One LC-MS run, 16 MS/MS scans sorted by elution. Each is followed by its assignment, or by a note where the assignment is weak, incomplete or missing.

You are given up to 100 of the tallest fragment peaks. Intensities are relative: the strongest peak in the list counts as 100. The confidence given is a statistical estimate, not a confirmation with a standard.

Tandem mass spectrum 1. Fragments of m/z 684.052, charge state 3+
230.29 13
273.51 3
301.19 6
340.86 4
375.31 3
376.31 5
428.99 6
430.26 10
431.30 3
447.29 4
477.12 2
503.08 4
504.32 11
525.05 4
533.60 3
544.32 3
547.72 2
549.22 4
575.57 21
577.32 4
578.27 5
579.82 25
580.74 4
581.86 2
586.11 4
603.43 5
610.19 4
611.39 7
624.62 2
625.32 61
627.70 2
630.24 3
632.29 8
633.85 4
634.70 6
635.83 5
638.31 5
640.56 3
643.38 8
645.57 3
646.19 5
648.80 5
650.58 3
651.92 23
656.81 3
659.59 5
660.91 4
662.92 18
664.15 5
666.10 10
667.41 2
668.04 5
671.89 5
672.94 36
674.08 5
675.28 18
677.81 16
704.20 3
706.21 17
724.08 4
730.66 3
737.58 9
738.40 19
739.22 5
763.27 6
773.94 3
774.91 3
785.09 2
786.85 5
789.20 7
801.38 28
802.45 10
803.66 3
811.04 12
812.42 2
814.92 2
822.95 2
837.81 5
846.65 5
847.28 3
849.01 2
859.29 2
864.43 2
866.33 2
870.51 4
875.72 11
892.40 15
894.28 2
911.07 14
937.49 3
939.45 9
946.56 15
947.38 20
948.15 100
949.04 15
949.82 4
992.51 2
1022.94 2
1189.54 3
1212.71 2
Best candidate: [TMT6plex]-AQ[Deamidated]FEGEK[TMT6plex]PEAGAK[TMT6plex]
ID confidence: 0.99
Elemental formula: C83[13C]12H151N18[15N]3O28
What each peak is:
ion	m/z
b1	301.19
y1	376.31
y2	447.29
y3	504.32
y4	575.57
b3	577.32
y7 2+	579.82
b7 2+	625.32
y9 2+	672.94
b4	706.21
y10 2+	737.58
b9 2+	738.40
b5	763.27
y6	801.38
y11 2+	811.04
y12 2+	875.72
b6	892.40

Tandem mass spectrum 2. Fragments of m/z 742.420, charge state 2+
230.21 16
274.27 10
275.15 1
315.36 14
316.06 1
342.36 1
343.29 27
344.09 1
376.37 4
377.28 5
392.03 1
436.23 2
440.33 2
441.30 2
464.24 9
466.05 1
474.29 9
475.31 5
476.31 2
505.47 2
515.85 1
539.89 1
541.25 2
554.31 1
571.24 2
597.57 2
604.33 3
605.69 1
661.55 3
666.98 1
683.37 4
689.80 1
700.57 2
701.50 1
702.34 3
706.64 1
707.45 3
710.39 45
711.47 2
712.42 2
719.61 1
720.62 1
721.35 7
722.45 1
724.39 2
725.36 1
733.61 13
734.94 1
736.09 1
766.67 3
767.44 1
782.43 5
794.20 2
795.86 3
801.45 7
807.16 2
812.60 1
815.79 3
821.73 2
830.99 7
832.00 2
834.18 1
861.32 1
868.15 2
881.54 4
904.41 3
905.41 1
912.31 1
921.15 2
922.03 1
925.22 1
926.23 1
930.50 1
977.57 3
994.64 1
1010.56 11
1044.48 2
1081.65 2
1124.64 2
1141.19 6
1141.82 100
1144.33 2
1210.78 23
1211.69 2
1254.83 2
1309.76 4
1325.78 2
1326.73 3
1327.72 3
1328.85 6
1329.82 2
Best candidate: [TMT6plex]-IPNEVVQ[Deamidated]AEVR
ID confidence: 0.99
Elemental formula: C62[13C]4H111N16[15N]O21
What each peak is:
ion	m/z
y2	274.27
a1	315.36
b1	343.29
y4	474.29
y10 2+	571.24
b4	683.37
y6	702.34
parent-H2O 2+	733.61
b5	782.43
y7	801.45
b6	881.54
b7	1010.56
y9	1044.48
b8	1081.65
y10	1141.82
b9	1210.78
b9 13C	1211.69
b10	1309.76

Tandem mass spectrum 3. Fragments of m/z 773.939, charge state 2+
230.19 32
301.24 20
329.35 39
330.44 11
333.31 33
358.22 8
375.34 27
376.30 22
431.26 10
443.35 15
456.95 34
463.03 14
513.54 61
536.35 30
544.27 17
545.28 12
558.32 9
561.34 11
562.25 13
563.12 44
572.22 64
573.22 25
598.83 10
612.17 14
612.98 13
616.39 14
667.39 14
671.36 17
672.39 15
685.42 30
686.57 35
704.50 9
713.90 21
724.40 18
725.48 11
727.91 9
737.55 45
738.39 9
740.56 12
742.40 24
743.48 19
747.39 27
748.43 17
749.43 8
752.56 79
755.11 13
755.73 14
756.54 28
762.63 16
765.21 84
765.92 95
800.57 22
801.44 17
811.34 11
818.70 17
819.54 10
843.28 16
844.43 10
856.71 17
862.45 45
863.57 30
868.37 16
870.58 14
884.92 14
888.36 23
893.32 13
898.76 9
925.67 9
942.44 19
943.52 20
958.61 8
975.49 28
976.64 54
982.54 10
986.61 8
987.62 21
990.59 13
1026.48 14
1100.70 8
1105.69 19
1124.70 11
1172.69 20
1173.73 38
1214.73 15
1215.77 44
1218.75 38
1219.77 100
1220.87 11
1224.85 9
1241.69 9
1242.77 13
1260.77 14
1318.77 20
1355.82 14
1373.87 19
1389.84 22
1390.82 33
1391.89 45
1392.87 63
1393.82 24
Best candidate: [TMT6plex]-VNQ[Deamidated]IGTVTESIR
ID confidence: 0.90
Other possibilities: [TMT6plex]-VN[Deamidated]QIGTVTESIR (confidence 0.05)
Elemental formula: C63[13C]4H116N17[15N]O23
What each peak is for the leading candidate:
ion	m/z
a1	301.24
b1	329.35
y3-NH3	358.22
y3	375.34
b2	443.35
a3	544.27
b3	572.22
b3 13C	573.22
b4-H2O	667.39
b4	685.42
y6	704.50
b5-H2O	724.40
b5	742.40
parent-H2O 2+	765.21
parent-NH3 2+	765.92
y8	862.45
y8 13C	863.57
b7	942.44
y9	975.49
b8-NH3	1026.48
b9	1172.69
y11	1218.75
b10-H2O	1241.69
b11-NH3	1355.82

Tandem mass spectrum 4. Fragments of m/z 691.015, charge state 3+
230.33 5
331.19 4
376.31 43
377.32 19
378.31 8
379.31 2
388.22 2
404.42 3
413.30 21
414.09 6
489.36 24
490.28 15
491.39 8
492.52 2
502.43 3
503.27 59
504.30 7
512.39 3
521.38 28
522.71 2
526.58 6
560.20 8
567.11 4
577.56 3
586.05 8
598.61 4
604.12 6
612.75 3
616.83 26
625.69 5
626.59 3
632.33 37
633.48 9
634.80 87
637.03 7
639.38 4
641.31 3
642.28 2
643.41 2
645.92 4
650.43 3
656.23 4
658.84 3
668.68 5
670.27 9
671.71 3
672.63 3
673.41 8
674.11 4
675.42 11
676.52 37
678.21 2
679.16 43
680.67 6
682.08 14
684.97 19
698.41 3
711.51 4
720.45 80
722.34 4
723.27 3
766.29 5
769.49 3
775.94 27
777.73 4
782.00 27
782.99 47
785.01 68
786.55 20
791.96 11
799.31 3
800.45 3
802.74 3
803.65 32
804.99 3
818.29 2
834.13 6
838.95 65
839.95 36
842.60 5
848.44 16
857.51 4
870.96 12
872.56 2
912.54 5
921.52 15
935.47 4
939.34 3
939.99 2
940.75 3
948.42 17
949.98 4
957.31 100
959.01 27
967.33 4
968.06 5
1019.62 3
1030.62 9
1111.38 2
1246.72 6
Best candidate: [TMT6plex]-TGDEPATETDQWLK[TMT6plex] with a sodium ion in place of a proton (+21.982 Da) (unlocalised)
ID confidence: 0.90
What each peak is:
ion	m/z
b1	331.19
y1	376.31
b2	388.22
y2	489.36
b3	503.27
b3 13C	504.30
y6 2+	521.38
b4	632.33
b4 13C	633.48
b10 2+	634.80
y3	675.42
parent-H2O 3+	684.97
y10 2+	720.45
y11-H2O 2+	775.94
b12-H2O 2+	782.99
y11 2+	785.01
y4-NH3	786.55
b12 2+	791.96
b6	800.45
y4	803.65
y12 2+	842.60
b13 2+	848.44
y13 2+	870.96
b8	1030.62

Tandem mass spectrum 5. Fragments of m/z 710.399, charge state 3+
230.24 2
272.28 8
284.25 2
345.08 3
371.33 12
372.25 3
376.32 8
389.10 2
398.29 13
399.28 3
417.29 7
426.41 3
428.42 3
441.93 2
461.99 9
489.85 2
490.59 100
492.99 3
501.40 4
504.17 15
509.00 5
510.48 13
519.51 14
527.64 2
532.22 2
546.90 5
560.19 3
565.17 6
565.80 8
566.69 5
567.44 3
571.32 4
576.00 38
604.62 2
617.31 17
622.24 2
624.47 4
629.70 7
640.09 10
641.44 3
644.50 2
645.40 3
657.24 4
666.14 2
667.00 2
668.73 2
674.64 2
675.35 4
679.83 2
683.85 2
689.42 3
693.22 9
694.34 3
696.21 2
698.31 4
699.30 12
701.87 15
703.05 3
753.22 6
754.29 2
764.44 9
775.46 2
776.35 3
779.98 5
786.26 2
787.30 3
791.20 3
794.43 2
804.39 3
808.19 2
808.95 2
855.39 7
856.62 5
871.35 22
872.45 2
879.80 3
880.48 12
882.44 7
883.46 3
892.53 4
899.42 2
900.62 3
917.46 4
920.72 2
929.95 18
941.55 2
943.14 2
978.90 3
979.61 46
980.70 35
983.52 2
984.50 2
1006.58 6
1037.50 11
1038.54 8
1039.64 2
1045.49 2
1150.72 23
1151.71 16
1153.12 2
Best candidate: [TMT6plex]-PAPPTTGADLPPDVTVVPR
ID confidence: 0.99
Elemental formula: C93[13C]4H158N23[15N]O29
What each peak is:
ion	m/z
y2	272.28
y3	371.33
y3 13C	372.25
b2	398.29
b2 13C	399.28
b8 2+	461.99
y9 2+	490.59
b9-H2O 2+	510.48
b9 2+	519.51
y10 2+	546.90
y5	571.32
b10 2+	576.00
y12 2+	640.09
b14 2+	779.98
b17 2+	929.95
y9	979.61
y9 13C	980.70
b9	1037.50
b9 13C	1038.54
b10	1150.72
b10 13C	1151.71

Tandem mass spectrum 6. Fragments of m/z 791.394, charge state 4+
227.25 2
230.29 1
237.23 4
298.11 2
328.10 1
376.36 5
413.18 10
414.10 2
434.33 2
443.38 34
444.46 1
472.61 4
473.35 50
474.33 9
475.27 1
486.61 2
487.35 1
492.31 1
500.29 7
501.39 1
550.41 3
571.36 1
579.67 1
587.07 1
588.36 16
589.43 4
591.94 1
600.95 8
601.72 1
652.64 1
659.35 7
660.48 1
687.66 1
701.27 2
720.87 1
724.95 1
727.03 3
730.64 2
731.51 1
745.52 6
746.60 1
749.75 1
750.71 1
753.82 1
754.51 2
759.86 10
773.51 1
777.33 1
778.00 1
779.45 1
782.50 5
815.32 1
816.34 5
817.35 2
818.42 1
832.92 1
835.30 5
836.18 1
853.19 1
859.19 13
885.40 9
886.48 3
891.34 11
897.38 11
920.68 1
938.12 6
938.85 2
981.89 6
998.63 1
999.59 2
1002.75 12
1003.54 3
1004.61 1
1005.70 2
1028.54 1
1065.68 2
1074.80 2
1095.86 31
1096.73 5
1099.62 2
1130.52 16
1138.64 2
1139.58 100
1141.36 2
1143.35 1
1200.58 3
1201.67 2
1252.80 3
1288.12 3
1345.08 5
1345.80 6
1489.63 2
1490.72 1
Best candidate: [TMT6plex]-VWGEDPDATPETHPIEWSPEADPK[TMT6plex] at M+1
ID confidence: 0.99
Elemental formula: C137[13C]8H211N31[15N]2O46
What each peak is:
ion	m/z
y2 2+	237.23
y1	376.36
y6 2+	443.38
y2	473.35
y2 13C	474.33
y3	588.36
y3 13C	589.43
y4	659.35
y4 13C	660.48
b5	816.34
b5 13C	817.35
y6 or a6	885.40
b15 2+	938.12
b16 2+	1002.75
b17 2+	1095.86
b18-H2O 2+ or b18-NH3 2+	1130.52
b9	1200.58
b9 13C	1201.67
b22 2+	1345.08

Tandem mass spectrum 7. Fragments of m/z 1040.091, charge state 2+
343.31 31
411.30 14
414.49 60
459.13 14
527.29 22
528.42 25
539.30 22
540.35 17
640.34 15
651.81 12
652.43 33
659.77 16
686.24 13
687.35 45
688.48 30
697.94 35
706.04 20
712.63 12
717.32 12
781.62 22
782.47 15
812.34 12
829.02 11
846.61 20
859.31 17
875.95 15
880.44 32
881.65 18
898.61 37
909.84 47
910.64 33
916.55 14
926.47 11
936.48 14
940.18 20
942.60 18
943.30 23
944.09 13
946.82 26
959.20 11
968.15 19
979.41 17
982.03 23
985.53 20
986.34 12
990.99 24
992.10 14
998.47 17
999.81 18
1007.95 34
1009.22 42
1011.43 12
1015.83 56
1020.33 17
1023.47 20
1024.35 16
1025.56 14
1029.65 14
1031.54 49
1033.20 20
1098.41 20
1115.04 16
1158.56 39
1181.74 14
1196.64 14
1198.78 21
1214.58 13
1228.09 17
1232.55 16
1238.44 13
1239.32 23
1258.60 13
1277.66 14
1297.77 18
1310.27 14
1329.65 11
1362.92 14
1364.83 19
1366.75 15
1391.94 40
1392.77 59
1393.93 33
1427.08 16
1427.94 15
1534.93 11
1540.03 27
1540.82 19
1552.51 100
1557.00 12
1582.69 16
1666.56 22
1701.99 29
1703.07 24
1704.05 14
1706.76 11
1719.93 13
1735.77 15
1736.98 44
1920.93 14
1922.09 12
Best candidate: [TMT6plex]-IAIC[Carbamidomethyl]PNSNVVEIYK[TMT6plex] at M+1
ID confidence: 0.99
Elemental formula: C88[13C]8H158N20[15N]2O26S
What each peak is:
ion	m/z
b1	343.31
b2	414.49
b3	527.29
y2	539.30
y3	652.43
b4	687.35
y4	781.62
y5	880.44
b6	898.61
b7	985.53
b7 13C	986.34
parent-NH3 2+	1031.54
b9-NH3	1181.74
b9	1198.78
b10	1297.77
y10	1391.94
y11-NH3	1534.93
b12	1540.03

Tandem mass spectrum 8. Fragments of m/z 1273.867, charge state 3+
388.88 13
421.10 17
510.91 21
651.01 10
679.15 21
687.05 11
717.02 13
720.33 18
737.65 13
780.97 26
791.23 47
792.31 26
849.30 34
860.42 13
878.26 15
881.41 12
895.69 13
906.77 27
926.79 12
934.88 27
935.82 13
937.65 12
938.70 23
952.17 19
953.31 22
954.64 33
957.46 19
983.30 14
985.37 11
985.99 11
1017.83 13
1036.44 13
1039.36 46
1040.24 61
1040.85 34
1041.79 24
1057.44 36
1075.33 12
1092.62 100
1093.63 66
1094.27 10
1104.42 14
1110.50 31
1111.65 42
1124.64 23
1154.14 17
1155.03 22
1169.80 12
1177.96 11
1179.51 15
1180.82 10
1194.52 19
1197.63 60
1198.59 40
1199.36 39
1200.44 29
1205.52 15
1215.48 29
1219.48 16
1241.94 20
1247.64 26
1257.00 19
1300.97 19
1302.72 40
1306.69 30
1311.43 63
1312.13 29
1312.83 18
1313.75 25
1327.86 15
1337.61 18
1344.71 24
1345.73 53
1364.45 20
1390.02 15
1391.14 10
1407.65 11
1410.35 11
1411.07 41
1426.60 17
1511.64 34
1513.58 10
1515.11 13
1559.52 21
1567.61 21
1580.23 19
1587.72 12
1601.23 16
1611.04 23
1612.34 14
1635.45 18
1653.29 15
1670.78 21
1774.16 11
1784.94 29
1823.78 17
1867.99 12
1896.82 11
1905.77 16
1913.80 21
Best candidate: [TMT6plex]-SATC[Carbamidomethyl]AADWTTDTC[Carbamidomethyl]LEDAC[Carbamidomethyl]SQFSASC[Carbamidomethyl]DQC[Carbamidomethyl]TLR at M+2
ID confidence: 0.99
Elemental formula: C149[13C]4H238N43[15N]O60S5
What each peak is:
ion	m/z
b5	720.33
b6	791.23
y14 2+	860.42
y16 2+	953.31
y17 2+	1017.83
y8	1039.36
b17-H2O 2+	1040.85
b8	1092.62
b8 13C	1093.63
y9	1110.50
y10-H2O	1179.51
y10	1197.63
y10 13C	1198.59
b21 2+	1311.43
y11	1344.71
b22-H2O 2+	1345.73
b23 2+	1390.02
b25 2+	1513.58
y13	1559.52
b27 2+	1635.45
b13	1670.78
y16	1905.77

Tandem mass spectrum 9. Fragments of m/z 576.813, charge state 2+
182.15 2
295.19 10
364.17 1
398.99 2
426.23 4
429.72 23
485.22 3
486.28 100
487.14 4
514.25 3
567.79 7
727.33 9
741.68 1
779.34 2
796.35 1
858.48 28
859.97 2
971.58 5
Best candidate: [TMT6plex]-ATDPIMLY
ID confidence: 0.85
Other possibilities: another sequence or form (confidence 0.15)
Elemental formula: C50[13C]4H86N9[15N]O15S
Termini: one end was not made by the enzyme
What each peak is:
ion	m/z
y1	182.15
y2	295.19
y3	426.23
parent-H2O 2+	567.79
b5	727.33
b6	858.48
b7	971.58

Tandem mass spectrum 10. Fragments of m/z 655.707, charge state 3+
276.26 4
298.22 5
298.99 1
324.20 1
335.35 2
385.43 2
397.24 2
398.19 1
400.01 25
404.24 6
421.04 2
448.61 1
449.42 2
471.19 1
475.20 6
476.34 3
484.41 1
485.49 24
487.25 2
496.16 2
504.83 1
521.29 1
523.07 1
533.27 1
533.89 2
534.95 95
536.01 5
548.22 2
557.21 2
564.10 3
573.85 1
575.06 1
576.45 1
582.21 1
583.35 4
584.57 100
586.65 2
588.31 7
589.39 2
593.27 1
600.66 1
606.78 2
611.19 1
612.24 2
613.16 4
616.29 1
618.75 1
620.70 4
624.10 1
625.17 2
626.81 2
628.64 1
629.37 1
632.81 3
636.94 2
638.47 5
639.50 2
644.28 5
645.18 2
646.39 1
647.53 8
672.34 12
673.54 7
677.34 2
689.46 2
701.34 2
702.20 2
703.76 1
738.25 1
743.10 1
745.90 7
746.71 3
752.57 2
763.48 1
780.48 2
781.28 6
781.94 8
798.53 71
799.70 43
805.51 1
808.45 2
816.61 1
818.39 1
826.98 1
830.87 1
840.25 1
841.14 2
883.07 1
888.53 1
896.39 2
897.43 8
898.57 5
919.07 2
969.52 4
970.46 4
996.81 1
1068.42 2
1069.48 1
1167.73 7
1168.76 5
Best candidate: no reliable match

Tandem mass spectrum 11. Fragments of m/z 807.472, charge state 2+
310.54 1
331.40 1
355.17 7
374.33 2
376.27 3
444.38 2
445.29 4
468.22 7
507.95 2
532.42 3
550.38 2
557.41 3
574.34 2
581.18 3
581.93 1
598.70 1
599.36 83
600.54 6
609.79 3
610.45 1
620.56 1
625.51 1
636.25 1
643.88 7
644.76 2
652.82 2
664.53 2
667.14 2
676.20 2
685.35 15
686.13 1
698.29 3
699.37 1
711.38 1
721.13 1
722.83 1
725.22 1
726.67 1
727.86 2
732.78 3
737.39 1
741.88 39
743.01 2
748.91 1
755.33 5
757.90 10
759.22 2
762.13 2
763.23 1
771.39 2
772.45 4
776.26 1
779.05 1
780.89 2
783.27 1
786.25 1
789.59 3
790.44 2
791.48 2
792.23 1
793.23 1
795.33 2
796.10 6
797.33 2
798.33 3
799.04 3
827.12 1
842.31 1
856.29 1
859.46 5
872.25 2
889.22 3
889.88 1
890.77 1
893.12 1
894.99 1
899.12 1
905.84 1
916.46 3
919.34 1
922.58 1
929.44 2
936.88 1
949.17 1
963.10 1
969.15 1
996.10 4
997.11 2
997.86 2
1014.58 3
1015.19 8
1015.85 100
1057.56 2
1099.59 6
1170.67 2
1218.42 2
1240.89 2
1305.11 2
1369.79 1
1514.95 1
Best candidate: [TMT6plex]-TILQSSGVPQELL
ID confidence: 0.99
Elemental formula: C69[13C]4H125N16[15N]O23
Termini: one end was not made by the enzyme
What each peak is:
ion	m/z
b2	444.38
b3	557.41
y5-H2O	581.18
y5	599.36
y5 13C	600.54
b4	685.35
y6	698.29
y6 13C	699.37
b5	772.45
b6	859.46
b7	916.46
y9	929.44
b8	1015.85
y11	1170.67

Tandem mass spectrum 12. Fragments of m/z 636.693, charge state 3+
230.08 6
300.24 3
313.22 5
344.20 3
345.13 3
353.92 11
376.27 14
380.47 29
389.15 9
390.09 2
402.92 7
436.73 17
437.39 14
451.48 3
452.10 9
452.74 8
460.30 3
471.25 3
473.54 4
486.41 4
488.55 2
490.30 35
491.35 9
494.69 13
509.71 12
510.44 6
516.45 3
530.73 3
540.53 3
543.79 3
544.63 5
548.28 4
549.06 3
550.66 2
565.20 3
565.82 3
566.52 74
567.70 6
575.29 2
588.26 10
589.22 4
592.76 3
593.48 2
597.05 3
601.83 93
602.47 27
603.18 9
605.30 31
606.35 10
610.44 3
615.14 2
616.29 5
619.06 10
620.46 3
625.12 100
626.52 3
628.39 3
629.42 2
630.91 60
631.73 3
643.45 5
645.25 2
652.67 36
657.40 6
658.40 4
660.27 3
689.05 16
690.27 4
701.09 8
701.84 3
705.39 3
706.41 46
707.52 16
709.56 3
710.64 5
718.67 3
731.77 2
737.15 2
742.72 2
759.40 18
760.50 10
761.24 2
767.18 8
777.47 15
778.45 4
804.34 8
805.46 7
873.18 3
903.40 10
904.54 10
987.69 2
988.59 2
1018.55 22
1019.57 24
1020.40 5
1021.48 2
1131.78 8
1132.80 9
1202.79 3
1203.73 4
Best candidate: [TMT6plex]-LQWFVDLATDNK[TMT6plex]
ID confidence: 0.99
Elemental formula: C83[13C]8H140N18[15N]2O24
Termini: one end was not made by the enzyme
What each peak is:
ion	m/z
y4 2+	353.92
y1	376.27
y5 2+	389.15
y6-H2O 2+	436.73
b2	471.25
y2	490.30
y2 13C	491.35
b6 2+	509.71
b7 2+	566.52
y3-NH3	588.26
y3-NH3 13C	589.22
b8 2+	601.83
y3	605.30
y3 13C	606.35
y9 2+	626.52
parent-H2O 3+	630.91
b9 2+	652.67
b3	657.40
y4	706.41
y4 13C	707.52
y5-H2O	759.40
y5-H2O 13C	760.50
b11 2+	767.18
y5	777.47
y5 13C	778.45
b4	804.34
b5	903.40
b6	1018.55
b7	1131.78
b8	1202.79

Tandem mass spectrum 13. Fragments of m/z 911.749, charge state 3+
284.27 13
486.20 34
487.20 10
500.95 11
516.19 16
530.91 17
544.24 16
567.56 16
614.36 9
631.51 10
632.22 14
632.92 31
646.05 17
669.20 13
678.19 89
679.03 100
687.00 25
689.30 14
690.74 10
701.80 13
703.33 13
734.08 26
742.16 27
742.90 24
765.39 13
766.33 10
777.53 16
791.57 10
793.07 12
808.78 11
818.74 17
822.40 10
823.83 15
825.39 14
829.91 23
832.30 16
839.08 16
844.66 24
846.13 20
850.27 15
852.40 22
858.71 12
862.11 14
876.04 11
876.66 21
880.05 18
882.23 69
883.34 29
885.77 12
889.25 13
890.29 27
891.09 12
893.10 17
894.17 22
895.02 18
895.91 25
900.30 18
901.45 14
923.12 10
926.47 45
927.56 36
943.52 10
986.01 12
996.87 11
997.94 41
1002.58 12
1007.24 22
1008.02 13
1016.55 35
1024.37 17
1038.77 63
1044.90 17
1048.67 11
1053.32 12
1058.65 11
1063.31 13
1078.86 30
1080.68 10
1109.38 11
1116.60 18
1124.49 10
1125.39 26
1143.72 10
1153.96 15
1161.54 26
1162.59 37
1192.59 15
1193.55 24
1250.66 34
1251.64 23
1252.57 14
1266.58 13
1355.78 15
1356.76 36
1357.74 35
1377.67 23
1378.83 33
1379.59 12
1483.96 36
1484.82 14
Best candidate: [TMT6plex]-SGGISC[Carbamidomethyl]DTANYQPTYWGC[Carbamidomethyl]PWLA
ID confidence: 0.90
Elemental formula: C119[13C]4H174N29[15N]O37S2
Termini: one end was not made by the enzyme
What each peak is:
ion	m/z
y4	486.20
y4 13C	487.20
b5	631.51
y6	703.33
b6	791.57
b15 2+	923.12
b17 2+	1044.90
b9	1078.86
b10	1192.59
y10	1250.66
y10 13C	1251.64
b11	1355.78
y11	1378.83
b12	1483.96
b12 13C	1484.82

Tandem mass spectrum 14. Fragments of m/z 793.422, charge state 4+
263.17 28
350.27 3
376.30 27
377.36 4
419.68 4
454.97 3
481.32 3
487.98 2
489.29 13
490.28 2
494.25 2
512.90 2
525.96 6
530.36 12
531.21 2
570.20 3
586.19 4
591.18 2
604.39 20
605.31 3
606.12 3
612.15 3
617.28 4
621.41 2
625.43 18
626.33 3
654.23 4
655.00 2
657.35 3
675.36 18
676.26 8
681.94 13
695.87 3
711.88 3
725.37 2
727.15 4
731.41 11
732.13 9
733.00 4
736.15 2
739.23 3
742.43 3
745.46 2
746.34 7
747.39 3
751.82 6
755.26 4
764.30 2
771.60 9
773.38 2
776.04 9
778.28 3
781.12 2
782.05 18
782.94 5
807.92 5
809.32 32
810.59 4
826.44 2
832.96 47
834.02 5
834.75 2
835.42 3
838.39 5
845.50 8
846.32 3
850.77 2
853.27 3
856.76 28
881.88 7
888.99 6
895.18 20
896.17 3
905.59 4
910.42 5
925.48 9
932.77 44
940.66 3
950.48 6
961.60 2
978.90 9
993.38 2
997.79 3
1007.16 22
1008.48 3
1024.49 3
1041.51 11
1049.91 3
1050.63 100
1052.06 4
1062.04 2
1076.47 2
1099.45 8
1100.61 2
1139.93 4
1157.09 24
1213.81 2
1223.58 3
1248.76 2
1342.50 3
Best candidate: [TMT6plex]-DAFETSVAQALVDLEHGPSDLAADLK[TMT6plex]
ID confidence: 0.99
Elemental formula: C134[13C]8H226N32[15N]2O47
Termini: one end was not made by the enzyme
What each peak is:
ion	m/z
y1	376.30
y1 13C	377.36
y2	489.29
y2 13C	490.28
y3	604.39
y3 13C	605.31
b10 2+	625.43
y4	675.36
y4 13C	676.26
b11 2+	681.94
y19 3+ or b12 2+	731.41
y5	746.34
y5 13C	747.39
b16 2+	978.90
b17 2+	1007.16
b8	1050.63

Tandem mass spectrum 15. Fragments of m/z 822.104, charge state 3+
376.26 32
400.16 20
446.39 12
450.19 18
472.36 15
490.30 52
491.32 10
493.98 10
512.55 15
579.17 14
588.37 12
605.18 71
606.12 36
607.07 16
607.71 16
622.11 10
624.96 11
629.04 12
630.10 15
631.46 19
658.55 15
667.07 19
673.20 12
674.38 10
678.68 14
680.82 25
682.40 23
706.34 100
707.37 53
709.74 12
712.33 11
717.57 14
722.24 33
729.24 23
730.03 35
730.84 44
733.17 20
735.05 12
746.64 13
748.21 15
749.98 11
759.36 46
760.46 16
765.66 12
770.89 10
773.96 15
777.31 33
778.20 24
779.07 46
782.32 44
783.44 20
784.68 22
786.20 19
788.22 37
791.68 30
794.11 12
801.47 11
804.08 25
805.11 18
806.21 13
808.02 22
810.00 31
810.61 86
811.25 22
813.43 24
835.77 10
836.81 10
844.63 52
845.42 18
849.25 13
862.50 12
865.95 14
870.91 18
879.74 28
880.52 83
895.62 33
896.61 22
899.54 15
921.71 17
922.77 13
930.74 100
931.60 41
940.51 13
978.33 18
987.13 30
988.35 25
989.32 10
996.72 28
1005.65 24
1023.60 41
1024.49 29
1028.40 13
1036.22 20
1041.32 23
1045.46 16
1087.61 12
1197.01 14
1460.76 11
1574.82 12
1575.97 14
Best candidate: [TMT6plex]-YGQGFLQW[Trp->Kynurenin]FVDLATDNK[TMT6plex]
ID confidence: 0.85
Other possibilities: another sequence or form (confidence 0.15)
Elemental formula: C109[13C]8H172N24[15N]2O32
What each peak is:
ion	m/z
y1	376.26
b2	450.19
y2-H2O	472.36
y2	490.30
y2 13C	491.32
y3	605.18
y3 13C	606.12
b9 2+	680.82
y4	706.34
y4 13C	707.37
b10 2+	730.84
y5	777.31
b11-H2O 2+	779.07
b5	782.32
b5 13C	783.44
b11 2+	788.22
b12 2+	844.63
b6	895.62
b6 13C	896.61
b14 2+	930.74
y7	1005.65
b7	1023.60
b7 13C	1024.49
b11	1574.82
b11 13C	1575.97

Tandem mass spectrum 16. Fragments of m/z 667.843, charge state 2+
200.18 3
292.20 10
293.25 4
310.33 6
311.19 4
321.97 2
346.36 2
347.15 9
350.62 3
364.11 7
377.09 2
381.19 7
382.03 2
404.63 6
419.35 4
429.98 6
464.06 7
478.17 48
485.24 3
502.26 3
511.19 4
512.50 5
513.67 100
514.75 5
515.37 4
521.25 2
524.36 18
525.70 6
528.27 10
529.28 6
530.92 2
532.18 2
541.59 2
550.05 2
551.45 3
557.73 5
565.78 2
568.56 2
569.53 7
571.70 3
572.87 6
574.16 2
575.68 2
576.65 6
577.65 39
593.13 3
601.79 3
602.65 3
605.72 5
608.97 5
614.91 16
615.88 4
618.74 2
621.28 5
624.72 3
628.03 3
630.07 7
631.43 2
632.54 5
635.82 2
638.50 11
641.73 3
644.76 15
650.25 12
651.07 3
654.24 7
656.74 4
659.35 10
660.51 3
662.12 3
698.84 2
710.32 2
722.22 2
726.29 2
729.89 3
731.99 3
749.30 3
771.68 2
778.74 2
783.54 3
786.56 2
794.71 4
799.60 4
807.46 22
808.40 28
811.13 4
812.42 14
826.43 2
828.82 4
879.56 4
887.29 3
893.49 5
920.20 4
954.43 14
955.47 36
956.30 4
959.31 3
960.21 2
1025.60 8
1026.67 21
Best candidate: [TMT6plex]-FFPWFAQY
ID confidence: 0.75
Other possibilities: another sequence or form (confidence 0.25)
What each peak is:
ion	m/z
y2-H2O	292.20
y3	381.19
y3 13C	382.03
y4-NH3	511.19
b2	524.36
y4	528.27
b3	621.28
b4	807.46
b5	954.43
b6	1025.60

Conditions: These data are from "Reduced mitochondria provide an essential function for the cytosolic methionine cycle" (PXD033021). Organism: Paratrimastix pyriformis. Experimental condition: material: cells; tmt channels: differential centrifugation subcellular fractions (LOPIT). The peptides come from proteins digested with trypsin. The instrument was Orbitrap Fusion, and the fragmentation method was CID. Expect fragment mass errors of up to 0.5 m/z.